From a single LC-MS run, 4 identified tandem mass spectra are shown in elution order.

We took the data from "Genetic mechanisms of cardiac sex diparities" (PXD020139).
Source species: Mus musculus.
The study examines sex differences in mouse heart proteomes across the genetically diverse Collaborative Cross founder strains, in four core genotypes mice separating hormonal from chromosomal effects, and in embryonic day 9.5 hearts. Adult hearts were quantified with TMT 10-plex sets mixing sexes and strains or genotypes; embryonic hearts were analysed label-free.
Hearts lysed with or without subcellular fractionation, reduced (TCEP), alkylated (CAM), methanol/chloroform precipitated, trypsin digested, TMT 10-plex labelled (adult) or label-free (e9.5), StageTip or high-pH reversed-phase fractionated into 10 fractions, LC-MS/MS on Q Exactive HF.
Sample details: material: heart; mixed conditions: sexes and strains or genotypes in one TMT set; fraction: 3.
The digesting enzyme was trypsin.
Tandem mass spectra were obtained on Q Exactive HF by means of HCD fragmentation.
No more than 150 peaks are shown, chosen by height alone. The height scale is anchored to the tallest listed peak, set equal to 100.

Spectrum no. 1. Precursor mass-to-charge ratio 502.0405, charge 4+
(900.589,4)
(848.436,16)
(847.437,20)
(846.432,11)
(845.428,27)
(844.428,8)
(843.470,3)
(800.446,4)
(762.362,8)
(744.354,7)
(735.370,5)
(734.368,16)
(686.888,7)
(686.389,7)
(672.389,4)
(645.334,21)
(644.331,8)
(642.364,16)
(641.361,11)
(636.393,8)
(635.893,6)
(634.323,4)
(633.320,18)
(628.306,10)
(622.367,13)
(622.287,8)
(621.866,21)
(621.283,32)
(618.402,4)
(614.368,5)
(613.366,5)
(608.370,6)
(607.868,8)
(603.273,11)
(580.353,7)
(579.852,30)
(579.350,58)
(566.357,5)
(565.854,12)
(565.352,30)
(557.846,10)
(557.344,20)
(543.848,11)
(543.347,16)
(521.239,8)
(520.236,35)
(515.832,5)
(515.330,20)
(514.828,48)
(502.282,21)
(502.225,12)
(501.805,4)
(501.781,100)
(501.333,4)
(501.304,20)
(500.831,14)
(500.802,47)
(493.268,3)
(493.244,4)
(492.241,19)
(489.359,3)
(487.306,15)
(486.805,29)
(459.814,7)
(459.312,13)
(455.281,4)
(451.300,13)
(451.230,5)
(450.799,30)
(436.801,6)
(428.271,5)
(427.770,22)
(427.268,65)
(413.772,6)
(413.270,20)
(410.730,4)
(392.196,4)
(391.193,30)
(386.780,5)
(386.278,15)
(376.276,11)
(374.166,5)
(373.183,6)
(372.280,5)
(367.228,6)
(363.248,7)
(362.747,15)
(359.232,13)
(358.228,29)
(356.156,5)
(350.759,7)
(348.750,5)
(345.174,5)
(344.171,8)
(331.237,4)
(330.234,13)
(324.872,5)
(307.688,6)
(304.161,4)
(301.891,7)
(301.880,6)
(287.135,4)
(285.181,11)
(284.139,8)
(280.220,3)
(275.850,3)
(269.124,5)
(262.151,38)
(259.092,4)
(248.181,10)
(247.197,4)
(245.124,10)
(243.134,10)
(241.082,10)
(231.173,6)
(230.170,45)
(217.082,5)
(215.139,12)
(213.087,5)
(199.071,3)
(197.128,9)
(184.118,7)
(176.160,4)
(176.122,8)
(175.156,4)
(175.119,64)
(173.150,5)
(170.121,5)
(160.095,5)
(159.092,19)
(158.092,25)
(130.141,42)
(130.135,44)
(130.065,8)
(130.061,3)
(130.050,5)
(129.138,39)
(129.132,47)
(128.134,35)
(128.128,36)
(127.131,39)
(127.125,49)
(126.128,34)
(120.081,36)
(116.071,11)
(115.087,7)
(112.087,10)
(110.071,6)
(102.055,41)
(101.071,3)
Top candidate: [TMT6plex]-K[TMT6plex]LAEQELIETSER as its M+1 isotope (confidence 0.99)
Fragment ions: 175.119 is y1; 304.161 is y2; 391.193 is y3; 492.241 is y4; 621.283 is y5; 734.368 is y6; 350.759 is b2++; 386.278 is b3++; 900.589 is b4; 450.799 is b4++; 514.828 is b5++; 579.350 is b6++; 635.893 is b7++; 158.092 is y1-NH3; 287.135 is y2-NH3; 373.183 is y3-H2O; 374.166 is y3-NH3; 603.273 is y5-H2O; 101.071 is immonium Q; 102.055 is immonium E; 112.087 is immonium R-NH3; 230.170 is cleaved tag; 126.128 is reporter; 127.125 is reporter; 127.131 is reporter; 128.128 is reporter; 128.134 is reporter; 129.132 is reporter; 129.138 is reporter; 130.135 is reporter; 130.141 is reporter; 176.122 is y1 iso1; 231.173 is cleaved tag iso1; 386.780 is b3++ iso1; 392.196 is y3 iso1; 451.300 is b4++ iso1; 493.244 is y4 iso1; 515.330 is b5++ iso1; 515.832 is b5++ iso2; 579.852 is b6++ iso1; 580.353 is b6++ iso2; 622.287 is y5 iso1; 636.393 is b7++ iso1; 735.370 is y6 iso1

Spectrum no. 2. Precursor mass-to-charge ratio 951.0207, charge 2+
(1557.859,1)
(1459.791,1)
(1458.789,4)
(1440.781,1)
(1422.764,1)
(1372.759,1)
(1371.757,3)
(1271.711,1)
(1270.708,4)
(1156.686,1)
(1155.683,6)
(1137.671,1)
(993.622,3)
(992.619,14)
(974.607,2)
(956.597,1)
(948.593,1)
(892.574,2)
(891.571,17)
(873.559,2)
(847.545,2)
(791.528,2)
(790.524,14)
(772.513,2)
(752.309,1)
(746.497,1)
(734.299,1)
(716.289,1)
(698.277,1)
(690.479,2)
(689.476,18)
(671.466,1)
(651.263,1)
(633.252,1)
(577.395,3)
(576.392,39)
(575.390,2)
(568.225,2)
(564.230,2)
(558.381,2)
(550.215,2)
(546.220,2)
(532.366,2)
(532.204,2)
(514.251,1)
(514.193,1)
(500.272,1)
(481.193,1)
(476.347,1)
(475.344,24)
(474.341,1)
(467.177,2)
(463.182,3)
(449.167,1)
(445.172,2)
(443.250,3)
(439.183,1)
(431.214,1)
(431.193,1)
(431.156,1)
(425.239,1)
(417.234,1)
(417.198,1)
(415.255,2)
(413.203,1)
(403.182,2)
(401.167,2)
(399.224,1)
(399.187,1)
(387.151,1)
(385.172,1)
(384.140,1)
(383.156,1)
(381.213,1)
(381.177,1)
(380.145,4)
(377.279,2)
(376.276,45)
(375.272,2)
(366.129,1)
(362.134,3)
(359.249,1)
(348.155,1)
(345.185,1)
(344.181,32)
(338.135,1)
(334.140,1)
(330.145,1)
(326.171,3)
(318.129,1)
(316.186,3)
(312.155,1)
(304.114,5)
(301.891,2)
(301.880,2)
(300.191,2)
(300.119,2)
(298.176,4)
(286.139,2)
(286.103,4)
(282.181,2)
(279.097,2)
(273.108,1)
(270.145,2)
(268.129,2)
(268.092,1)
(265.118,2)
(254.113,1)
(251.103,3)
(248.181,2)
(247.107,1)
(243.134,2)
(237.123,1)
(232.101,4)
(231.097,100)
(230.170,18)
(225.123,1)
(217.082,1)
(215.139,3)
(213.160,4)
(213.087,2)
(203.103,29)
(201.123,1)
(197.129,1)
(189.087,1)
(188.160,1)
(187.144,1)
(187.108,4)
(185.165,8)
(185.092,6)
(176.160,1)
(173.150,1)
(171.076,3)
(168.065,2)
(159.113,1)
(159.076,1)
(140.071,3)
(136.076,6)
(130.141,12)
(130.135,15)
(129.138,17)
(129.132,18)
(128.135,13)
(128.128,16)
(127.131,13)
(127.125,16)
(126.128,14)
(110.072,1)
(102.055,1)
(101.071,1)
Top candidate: TEIVSTDYTTTLTVK[TMT6plex] (confidence 0.99)
Fragment ions: 376.276 is y1; 475.344 is y2; 576.392 is y3; 689.476 is y4; 790.524 is y5; 891.571 is y6; 992.619 is y7; 1155.683 is y8; 1270.708 is y9; 1371.757 is y10; 1458.789 is y11; 1557.859 is y12; 231.097 is b2; 344.181 is b3; 443.250 is b4; 359.249 is y1-NH3; 558.381 is y3-H2O; 671.466 is y4-H2O; 772.513 is y5-H2O; 873.559 is y6-H2O; 974.607 is y7-H2O; 1137.671 is y8-H2O; 1440.781 is y11-H2O; 213.087 is b2-H2O; 326.171 is b3-H2O; 425.239 is b4-H2O; 203.103 is a2; 316.186 is a3; 415.255 is a4; 159.113 is int VS-CO; 171.076 is int ST-H2O; 185.165 is int IV-CO; 187.108 is int VS; 187.144 is int TL-CO; 189.087 is int ST; 197.129 is int TL-H2O; 201.123 is int TV; 213.160 is int IV; 215.139 is int TL; 217.082 is int TD; 225.123 is int EI-H2O; 237.123 is int YT-CO; 243.134 is int EI; 247.107 is int YT-H2O; 251.103 is int DY-CO; 265.118 is int YT; 279.097 is int DY; 282.181 is int IVS-H2O; 286.103 is int STD-H2O; 300.191 is int IVS; 304.114 is int STD; 362.134 is int TDY-H2O; 380.145 is int TDY; 403.182 is int VSTD; 417.234 is int TTTL; 467.177 is int STDY; 481.193 is int TDYT; 102.055 is immonium E; 136.076 is immonium Y; 230.170 is cleaved tag; 126.128 is reporter; 127.125 is reporter; 127.131 is reporter; 128.128 is reporter; 128.135 is reporter; 129.132 is reporter; 129.138 is reporter; 130.135 is reporter; 130.141 is reporter; 232.101 is b2 iso1; 345.185 is b3 iso1; 377.279 is y1 iso1; 476.347 is y2 iso1; 577.395 is y3 iso1; 690.479 is y4 iso1; 791.528 is y5 iso1; 892.574 is y6 iso1; 993.622 is y7 iso1; 1156.686 is y8 iso1; 1271.711 is y9 iso1; 1372.759 is y10 iso1; 1459.791 is y11 iso1

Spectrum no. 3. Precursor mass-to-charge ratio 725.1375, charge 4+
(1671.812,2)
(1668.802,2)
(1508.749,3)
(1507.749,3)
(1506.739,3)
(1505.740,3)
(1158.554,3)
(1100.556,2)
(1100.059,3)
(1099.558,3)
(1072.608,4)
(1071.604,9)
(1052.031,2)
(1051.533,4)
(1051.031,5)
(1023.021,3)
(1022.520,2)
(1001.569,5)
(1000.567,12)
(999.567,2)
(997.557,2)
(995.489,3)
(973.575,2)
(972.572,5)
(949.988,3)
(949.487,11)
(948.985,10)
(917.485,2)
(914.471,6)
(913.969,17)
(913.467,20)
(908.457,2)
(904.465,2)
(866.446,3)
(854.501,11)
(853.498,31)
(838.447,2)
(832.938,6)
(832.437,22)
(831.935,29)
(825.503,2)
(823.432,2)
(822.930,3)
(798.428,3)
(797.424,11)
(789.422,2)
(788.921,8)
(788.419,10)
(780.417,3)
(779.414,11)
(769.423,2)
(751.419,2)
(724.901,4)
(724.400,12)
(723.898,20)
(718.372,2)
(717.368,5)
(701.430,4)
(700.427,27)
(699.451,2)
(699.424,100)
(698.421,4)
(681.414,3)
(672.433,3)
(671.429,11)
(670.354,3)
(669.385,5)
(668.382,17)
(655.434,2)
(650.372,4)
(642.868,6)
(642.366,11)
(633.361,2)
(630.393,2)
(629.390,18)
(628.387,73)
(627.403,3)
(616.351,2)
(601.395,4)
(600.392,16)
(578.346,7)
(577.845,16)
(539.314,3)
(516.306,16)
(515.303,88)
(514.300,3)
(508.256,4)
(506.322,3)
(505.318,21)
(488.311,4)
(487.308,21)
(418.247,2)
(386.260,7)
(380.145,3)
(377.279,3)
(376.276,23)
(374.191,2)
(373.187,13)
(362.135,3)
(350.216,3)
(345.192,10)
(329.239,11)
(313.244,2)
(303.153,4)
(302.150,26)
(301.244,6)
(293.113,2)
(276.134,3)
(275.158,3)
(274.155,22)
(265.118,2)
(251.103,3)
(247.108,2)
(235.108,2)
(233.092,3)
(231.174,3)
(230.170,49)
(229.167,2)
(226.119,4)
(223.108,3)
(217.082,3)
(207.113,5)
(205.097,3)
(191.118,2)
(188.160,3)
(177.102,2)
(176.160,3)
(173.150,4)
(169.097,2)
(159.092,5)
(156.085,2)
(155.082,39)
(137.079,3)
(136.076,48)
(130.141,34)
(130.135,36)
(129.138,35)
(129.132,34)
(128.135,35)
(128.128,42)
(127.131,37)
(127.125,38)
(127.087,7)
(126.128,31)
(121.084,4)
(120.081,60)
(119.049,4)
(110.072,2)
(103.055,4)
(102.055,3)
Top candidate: [TMT6plex]-VGEIAPGFAYSEYEK[TMT6plex]EYEK[TMT6plex] as its M+1 isotope (confidence 0.99)
Fragment ions: 376.276 is y1; 505.318 is y2; 668.382 is y3; 797.424 is y4; 577.845 is y5++; 642.366 is y6++; 788.419 is y8++; 831.935 is y9++; 913.467 is y10++; 948.985 is y11++; 1022.520 is y12++; 1051.031 is y13++; 1099.558 is y14++; 329.239 is b1; 386.260 is b2; 515.303 is b3; 628.387 is b4; 699.424 is b5; 853.498 is b7; 1000.567 is b8; 1071.604 is b9; 650.372 is y3-H2O; 779.414 is y4-H2O; 633.361 is y6-H2O++; 822.930 is y9-H2O++; 904.465 is y10-H2O++; 681.414 is b5-H2O; 301.244 is a1; 487.308 is a3; 600.392 is a4; 671.429 is a5; 825.503 is a7; 972.572 is a8; 127.087 is int PG-CO; 155.082 is int PG; 169.097 is int AP; 177.102 is int GF-CO; 205.097 is int GF; 207.113 is int AY-CO; 217.082 is int SE; 223.108 is int YS-CO; 226.119 is int APG; 233.092 is int YS-H2O; 235.108 is int AY; 251.103 is int YS; 265.118 is int EY-CO; 276.134 is int GFA; 293.113 is int EY; 302.150 is int PGF; 362.135 is int YSE-H2O; 373.187 is int APGF; 380.145 is int YSE; 616.351 is int EK[TMT6plex]E; 102.055 is immonium E; 120.081 is immonium F; 136.076 is immonium Y; 230.170 is cleaved tag; 126.128 is reporter; 127.125 is reporter; 127.131 is reporter; 128.128 is reporter; 128.135 is reporter; 129.132 is reporter; 129.138 is reporter; 130.135 is reporter; 130.141 is reporter; 121.084 is immonium F iso1; 137.079 is immonium Y iso1; 156.085 is int PG iso1; 231.174 is cleaved tag iso1; 303.153 is int PGF iso1; 374.191 is int APGF iso1; 377.279 is y1 iso1; 488.311 is a3 iso1; 506.322 is y2 iso1; 516.306 is b3 iso1; 578.346 is y5++ iso1; 601.395 is a4 iso1; 629.390 is b4 iso1; 630.393 is b4 iso2; 642.868 is y6++ iso1; 669.385 is y3 iso1; 672.433 is a5 iso1; 700.427 is b5 iso1; 701.430 is b5 iso2; 780.417 is y4-H2O iso1; 788.921 is y8++ iso1; 789.422 is y8++ iso2; 798.428 is y4 iso1; 823.432 is y9-H2O++ iso1; 832.437 is y9++ iso1; 832.938 is y9++ iso2; 854.501 is b7 iso1; 913.969 is y10++ iso1; 914.471 is y10++ iso2; 949.487 is y11++ iso1; 949.988 is y11++ iso2; 973.575 is a8 iso1; 1001.569 is b8 iso1; 1023.021 is y12++ iso1; 1051.533 is y13++ iso1; 1052.031 is y13++ iso2; 1072.608 is b9 iso1; 1100.059 is y14++ iso1; 1100.556 is y14++ iso2

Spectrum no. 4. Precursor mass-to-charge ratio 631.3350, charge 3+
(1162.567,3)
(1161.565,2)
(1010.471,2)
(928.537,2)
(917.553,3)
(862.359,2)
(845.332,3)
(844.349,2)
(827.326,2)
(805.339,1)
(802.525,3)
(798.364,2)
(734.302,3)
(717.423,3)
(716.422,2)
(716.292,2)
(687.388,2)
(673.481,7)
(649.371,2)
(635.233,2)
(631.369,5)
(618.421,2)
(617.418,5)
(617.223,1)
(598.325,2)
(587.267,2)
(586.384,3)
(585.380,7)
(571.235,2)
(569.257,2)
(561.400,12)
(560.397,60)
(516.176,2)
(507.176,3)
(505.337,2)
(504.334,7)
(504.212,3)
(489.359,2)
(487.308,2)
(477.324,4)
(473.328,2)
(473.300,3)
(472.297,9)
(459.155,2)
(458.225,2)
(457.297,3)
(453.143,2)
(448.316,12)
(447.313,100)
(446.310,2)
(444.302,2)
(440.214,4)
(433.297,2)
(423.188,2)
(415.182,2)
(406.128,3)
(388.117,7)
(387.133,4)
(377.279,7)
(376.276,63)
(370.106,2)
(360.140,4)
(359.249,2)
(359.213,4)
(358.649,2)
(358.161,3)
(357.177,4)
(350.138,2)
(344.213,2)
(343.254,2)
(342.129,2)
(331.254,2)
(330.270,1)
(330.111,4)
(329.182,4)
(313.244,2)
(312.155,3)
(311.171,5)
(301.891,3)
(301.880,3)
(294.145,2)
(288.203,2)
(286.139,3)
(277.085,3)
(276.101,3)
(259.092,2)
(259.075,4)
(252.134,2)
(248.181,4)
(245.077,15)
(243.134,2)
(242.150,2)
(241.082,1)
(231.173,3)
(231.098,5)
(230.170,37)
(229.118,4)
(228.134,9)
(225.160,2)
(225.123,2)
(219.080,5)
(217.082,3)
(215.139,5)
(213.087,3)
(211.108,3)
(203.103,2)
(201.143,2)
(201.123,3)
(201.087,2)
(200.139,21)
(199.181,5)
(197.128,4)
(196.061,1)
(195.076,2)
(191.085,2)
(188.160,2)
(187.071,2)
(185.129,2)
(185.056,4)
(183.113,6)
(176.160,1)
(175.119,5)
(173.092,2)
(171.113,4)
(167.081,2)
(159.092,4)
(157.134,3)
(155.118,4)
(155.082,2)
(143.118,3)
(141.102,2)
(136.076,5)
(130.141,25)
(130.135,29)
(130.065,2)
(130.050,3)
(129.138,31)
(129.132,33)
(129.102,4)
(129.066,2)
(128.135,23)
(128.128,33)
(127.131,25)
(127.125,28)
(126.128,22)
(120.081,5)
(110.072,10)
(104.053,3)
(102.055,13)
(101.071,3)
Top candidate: NLTEEM[Oxidation]AGLDEIIAK[TMT6plex] (confidence 0.99)
Fragment ions: 376.276 is y1; 447.313 is y2; 560.397 is y3; 673.481 is y4; 802.525 is y5; 917.553 is y6; 228.134 is b2; 329.182 is b3; 458.225 is b4; 587.267 is b5; 734.302 is b6; 805.339 is b7; 862.359 is b8; 359.249 is y1-NH3; 211.108 is b2-NH3; 311.171 is b3-H2O; 312.155 is b3-NH3; 440.214 is b4-H2O; 569.257 is b5-H2O; 716.292 is b6-H2O; 798.364 is b8-CH4SO; 844.349 is b8-H2O; 845.332 is b8-NH3; 200.139 is a2; 101.071 is int AG-CO; 129.066 is int AG; 143.118 is int GL-CO; 157.134 is int IA-CO; 171.113 is int GL; 185.129 is int IA; 191.085 is int M[Oxidation]A-CO; 197.128 is int LT-H2O; 201.123 is int LD-CO; 203.103 is int TE-CO; 213.087 is int TE-H2O; 215.139 is int LT; 217.082 is int DE-CO; 219.080 is int M[Oxidation]A; 225.123 is int EI-H2O; 229.118 is int LD; 231.098 is int TE; 241.082 is int EE-H2O; 242.150 is int AGL; 243.134 is int EI; 245.077 is int DE; 259.075 is int EM[Oxidation]-H2O; 259.092 is int EE; 276.101 is int M[Oxidation]AG; 277.085 is int EM[Oxidation]; 286.139 is int GLD; 342.129 is int TEE-H2O; 357.177 is int AGLD; 358.161 is int LDE; 360.140 is int TEE; 388.117 is int EEM[Oxidation]-H2O; 406.128 is int EEM[Oxidation]; 415.182 is int GLDE; 507.176 is int TEEM[Oxidation]; 102.055 is immonium E; 104.053 is immonium M; 230.170 is cleaved tag; 126.128 is reporter; 127.125 is reporter; 127.131 is reporter; 128.128 is reporter; 128.135 is reporter; 129.132 is reporter; 129.138 is reporter; 130.135 is reporter; 130.141 is reporter; 201.143 is a2 iso1; 231.173 is cleaved tag iso1; 377.279 is y1 iso1; 448.316 is y2 iso1; 561.400 is y3 iso1